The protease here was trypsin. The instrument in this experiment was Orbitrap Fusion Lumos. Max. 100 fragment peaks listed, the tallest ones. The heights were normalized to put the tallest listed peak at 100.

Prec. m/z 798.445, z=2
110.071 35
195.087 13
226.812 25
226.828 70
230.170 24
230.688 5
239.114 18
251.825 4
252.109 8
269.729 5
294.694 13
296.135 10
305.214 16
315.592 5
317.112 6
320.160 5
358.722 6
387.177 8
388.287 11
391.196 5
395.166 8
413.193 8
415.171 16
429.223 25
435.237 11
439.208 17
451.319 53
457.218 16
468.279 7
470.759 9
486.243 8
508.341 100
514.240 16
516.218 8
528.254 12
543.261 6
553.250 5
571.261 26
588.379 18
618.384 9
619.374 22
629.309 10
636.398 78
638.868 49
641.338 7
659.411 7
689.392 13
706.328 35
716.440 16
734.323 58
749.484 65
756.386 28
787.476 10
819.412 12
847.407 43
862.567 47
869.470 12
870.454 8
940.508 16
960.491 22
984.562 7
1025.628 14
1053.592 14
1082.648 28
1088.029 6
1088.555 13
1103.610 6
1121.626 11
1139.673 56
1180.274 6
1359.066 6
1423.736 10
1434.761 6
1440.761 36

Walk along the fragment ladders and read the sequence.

For the precursor at m/z 798.445 in charge state 2+, the neutral mass is 1594.875 Da.

y series | from C-terminus | start H2O + H+ (19.018):
y1 451.319: +432.301 = K(+304.21)
y2 508.341: +57.022 = G
y3 636.398: +128.057 = Q
y4 749.484: +113.086 = L/I
y5 862.567: +113.083 = L/I
y6 1025.628: +163.061 = Y
y7 1082.648: +57.020 = G
y8 1139.673: +57.025 = G
Step from the last y ion to MH+: 456.21 = residues not identified by this step

Starting from a proton (1.007), the b series reads from the N-terminus:
b 320.160: +319.153 = a gap consistent with R + Y
b 457.218: +137.058 = H
b 514.240: +57.022 = G
b 571.261: +57.021 = G
b 734.323: +163.062 = Y
b 847.407: +113.084 = L/I
b 960.491: +113.084 = L/I
b 1088.555: +128.064 = Q
Remainder from the last b ion to MH+ minus water: 489.32 = a gap consistent with G + K(+304.21)

From these steps alone: [319.153]HGGYLLQGK[+304.2071]. I and L are not distinguished.

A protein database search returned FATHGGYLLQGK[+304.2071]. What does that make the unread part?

- FAT: calculated 319.153, observed 319.153
The peptide's calculated mass is 1594.879 Da.

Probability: 99%
Fragment annotation: {"451.32": "y1", "508.34": "y2", "636.40": "y3", "749.48": "y4", "862.57": "y5", "1025.63": "y6", "1082.65": "y7", "1139.67": "y8", "638.87": "y9++", "689.39": "y10++", "320.16": "b3", "457.22": "b4", "514.24": "b5", "571.26": "b6", "734.32": "b7", "847.41": "b8", "960.49": "b9", "1088.56": "b10", "618.38": "y3-H2O", "619.37": "y3-NH3", "439.21": "b4-H2O", "553.25": "b6-H2O", "429.22": "a4", "486.24": "a5", "706.33": "a7", "819.41": "a8", "195.09": "internal HG", "239.11": "internal TH", "252.11": "internal HGG", "296.14": "internal THG", "391.20": "internal GGYL", "415.17": "internal HGGY", "110.07": "imm. H", "305.21": "intact tag"}